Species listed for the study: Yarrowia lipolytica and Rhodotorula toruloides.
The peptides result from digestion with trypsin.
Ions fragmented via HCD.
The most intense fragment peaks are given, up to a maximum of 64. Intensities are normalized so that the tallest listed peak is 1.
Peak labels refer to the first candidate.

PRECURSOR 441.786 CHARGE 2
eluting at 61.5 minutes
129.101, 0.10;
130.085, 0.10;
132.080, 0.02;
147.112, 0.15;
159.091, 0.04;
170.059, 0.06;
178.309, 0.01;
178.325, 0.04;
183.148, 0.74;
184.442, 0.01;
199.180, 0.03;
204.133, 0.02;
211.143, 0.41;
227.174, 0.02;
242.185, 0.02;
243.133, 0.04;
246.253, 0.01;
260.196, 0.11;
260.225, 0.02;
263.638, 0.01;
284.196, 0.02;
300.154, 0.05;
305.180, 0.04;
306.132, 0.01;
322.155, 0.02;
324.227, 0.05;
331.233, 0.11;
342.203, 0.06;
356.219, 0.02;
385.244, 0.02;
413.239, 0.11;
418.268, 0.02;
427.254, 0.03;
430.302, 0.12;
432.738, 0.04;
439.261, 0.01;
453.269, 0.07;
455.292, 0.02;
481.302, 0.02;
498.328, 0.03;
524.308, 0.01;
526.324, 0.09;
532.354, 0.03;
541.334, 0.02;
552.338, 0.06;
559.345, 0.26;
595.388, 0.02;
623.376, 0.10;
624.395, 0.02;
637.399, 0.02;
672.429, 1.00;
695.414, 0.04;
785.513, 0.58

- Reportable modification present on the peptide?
  None to report.

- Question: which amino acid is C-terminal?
  It is lysine (K).

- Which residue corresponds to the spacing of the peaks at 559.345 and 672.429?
  The gap equals 113.084 and corresponds to leucine or isoleucine (L/I), which has a residue mass of 113.084.

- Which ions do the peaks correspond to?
  y1 +K = 147.112, y2 +L = 260.196, y3 +A = 331.233, y4 +V = 430.302, y5 +E = 559.345, y6 +I = 672.429, y7 +L = 785.513, b2 +PL = 211.143, b3 +I = 324.227, b4 +E = 453.269, b5 +V = 552.338, b6 +A = 623.376, y1-18 = 129.101, y1-17 = 130.085, y2-18 = 242.185, y5-18 = 541.334, a2 = 183.148, internal LI-28 = 199.180, internal LI = 227.174, internal IE = 243.133, internal VAL = 284.196, internal EVA = 300.154, internal IEV = 342.203, internal LIE = 356.219, internal IEVA = 413.239

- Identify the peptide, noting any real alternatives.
  1) PLIEVALK (99%)